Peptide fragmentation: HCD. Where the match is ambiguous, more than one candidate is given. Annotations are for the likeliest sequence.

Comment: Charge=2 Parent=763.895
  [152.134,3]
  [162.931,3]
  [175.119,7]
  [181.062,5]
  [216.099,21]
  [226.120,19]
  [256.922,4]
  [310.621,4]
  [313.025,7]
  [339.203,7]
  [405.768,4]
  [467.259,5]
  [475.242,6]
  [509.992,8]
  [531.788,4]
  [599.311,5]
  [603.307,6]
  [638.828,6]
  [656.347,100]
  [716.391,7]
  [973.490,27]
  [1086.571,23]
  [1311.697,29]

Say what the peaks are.
y1 = 175.119, b2 = 216.099, int(QP) = 226.120, int(PQL) = 339.203, y3 = 475.242, y9-NH3++ = 599.311, y4 = 603.307, y10++ = 656.347, y5 = 716.391, y7 = 973.490, y8 = 1086.571, y10 = 1311.697

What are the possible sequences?
SQPQLQELQYHR - very strong

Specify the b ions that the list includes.
b2.

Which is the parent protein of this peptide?
IQ domain-containing protein C (IQCC, Q4KMZ1), residues 156 to 167.